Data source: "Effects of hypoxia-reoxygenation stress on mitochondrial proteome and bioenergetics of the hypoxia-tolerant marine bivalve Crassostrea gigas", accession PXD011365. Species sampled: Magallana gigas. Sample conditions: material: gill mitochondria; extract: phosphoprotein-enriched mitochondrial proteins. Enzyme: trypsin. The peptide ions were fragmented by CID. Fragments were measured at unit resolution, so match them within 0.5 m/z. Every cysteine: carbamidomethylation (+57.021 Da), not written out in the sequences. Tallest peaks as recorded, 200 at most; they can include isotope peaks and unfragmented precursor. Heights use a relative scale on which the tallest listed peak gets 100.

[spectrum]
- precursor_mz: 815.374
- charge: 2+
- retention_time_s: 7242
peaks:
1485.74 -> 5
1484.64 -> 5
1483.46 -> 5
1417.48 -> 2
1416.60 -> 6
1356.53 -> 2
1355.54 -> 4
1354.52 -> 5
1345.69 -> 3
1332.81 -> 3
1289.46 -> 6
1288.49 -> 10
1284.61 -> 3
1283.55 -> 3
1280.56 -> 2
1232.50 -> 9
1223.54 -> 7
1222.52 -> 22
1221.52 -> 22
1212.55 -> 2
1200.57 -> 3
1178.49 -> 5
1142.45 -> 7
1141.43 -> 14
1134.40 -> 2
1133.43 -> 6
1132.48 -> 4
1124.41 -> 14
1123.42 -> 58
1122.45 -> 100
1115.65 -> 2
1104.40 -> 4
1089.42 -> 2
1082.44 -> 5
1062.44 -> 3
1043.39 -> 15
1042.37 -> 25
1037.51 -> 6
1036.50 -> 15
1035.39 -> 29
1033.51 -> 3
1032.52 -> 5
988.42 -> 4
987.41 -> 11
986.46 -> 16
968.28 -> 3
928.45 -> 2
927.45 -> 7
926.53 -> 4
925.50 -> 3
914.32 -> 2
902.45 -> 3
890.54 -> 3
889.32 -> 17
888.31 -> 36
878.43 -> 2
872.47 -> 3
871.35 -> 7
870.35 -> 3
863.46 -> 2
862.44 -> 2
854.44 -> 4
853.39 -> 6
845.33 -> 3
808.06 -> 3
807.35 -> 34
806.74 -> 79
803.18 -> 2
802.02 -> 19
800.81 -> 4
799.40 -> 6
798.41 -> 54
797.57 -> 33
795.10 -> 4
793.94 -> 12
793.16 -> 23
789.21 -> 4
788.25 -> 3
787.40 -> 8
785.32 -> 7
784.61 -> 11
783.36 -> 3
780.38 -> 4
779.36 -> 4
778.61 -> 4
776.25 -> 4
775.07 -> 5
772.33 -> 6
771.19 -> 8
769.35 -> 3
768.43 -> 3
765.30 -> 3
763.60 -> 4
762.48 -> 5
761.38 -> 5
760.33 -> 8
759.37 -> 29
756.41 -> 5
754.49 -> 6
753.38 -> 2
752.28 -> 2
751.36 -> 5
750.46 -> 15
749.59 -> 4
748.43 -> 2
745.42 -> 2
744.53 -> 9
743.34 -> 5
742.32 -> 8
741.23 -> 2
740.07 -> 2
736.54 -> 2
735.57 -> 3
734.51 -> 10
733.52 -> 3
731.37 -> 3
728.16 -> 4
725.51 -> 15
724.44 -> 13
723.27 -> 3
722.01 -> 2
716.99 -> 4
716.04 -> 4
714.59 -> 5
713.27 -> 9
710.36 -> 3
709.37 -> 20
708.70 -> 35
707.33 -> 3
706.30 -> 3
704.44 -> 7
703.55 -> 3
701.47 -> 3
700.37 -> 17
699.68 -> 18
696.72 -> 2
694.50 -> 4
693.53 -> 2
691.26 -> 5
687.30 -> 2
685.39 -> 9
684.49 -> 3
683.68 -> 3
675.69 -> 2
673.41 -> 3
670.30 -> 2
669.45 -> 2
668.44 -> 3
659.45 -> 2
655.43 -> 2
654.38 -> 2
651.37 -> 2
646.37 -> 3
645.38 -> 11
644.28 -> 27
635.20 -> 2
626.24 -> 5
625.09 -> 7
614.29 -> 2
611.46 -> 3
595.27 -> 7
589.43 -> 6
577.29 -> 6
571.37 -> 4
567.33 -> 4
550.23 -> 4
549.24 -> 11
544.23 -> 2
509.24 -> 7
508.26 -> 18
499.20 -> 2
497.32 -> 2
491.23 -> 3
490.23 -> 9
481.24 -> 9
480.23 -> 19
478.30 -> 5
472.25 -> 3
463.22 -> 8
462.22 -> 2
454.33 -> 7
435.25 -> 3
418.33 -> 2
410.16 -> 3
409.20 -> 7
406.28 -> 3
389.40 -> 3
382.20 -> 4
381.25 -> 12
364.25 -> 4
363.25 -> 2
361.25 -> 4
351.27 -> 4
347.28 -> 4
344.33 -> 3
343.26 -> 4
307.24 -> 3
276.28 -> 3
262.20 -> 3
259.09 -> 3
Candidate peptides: {"GFGFVSFEDPEAAEK": "confident, 99%"}
Calculated mass: 1628.7359 Da | Intensity explained: 40% | Bonds covered: 10 of 14 | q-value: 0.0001 | Order not fixed by the main ion series: G1-F2, G3-F4, P10-E11, E14-K15
Fragment assignments:
mz,ion
644.28,y6+
759.37,y7+
888.31,y8+
1035.39,y9+
1122.45,y10+
1221.52,y11+
713.27,y13++
409.20,b4+
508.26,b5+
595.27,b6+
742.32,b7+
986.46,b9+
1212.55,b11+
1283.55,b12+
1354.52,b13+
259.09,y2-NH3+
870.35,y8-H2O+
1104.40,y10-H2O+
490.23,b5-H2O+
577.29,b6-H2O+
853.39,b8-H2O+
480.23,a5+
806.74,parent-H2O++
807.35,parent-NH3++
410.16,b4+ isotope
491.23,b5-H2O+ isotope
509.24,b5+ isotope
645.38,y6+ isotope
743.34,b7+ isotope
760.33,y7+ isotope
854.44,b8-H2O+ isotope
889.32,y8+ isotope
987.41,b9+ isotope
1036.50,y9+ isotope
1123.42,y10+ isotope
1284.61,b12+ isotope
1355.54,b13+ isotope